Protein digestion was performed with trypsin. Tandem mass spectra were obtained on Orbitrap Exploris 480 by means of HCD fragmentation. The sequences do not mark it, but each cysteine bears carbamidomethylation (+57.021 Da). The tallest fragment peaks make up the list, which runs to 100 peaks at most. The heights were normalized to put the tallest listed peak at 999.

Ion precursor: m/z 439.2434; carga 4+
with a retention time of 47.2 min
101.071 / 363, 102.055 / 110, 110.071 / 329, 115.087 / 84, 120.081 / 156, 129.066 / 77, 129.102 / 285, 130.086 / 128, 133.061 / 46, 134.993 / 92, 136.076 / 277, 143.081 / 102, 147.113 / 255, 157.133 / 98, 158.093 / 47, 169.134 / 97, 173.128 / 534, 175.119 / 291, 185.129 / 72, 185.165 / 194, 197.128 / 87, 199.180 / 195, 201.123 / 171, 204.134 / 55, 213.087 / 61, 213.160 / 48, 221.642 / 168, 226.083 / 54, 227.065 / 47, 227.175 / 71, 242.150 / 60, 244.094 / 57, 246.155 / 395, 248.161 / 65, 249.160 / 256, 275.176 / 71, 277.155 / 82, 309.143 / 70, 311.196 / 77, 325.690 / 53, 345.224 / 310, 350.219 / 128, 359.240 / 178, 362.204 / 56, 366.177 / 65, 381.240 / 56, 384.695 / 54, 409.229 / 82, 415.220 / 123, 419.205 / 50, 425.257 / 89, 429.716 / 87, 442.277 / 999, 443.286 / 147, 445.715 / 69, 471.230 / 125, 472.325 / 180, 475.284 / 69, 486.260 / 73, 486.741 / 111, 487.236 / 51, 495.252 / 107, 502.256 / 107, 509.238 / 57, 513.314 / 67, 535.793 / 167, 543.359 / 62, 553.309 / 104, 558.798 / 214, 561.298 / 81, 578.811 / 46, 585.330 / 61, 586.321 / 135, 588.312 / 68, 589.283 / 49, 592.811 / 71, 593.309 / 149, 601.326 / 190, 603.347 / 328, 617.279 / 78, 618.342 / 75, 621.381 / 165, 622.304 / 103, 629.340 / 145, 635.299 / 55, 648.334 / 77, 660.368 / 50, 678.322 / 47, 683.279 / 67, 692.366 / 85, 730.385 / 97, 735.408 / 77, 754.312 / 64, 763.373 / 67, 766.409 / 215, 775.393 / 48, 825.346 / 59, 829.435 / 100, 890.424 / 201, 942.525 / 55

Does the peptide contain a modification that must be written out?
Modifications to report: none.

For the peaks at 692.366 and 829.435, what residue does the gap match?
Delta = 137.069; match: histidine (H) (residue mass 137.059).

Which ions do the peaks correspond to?
* 175.119 = y1
* 246.155 = y2
* 345.224 = y3
* 442.277 = y4
* 221.642 = y4^2+
* 213.160 = b2
* 350.219 = b3
* 692.366 = b7
* 829.435 = b8
* 415.220 = b8^2+
* 942.525 = b9
* 535.793 = b10^2+
* 592.811 = b11^2+
* 158.093 = y1-NH3
* 425.257 = y4-NH3
* 553.309 = y5-NH3
* 277.155 = y5-NH3^2+
* 648.334 = b12-NH3^2+
* 185.165 = a2
* 366.177 = int IDH
* 101.071 = immonium Q
* 110.071 = immonium H

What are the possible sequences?
LVHGGIDHIQNQPVAR
Confidence: 99%
Alternative assignments: none

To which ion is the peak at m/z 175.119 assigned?
That's y1 at m/z 175.119, in other words the last residue (R), charge 1+.

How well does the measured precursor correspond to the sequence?
Using the theoretical m/z of 439.2419, one obtains an error of +3.5 ppm.

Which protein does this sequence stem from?
Methionine import ATP-binding protein MetN (metN, Q1M8E0, Rhizobium johnstonii), residues 310 to 325; number of other genes with the same peptide: 18.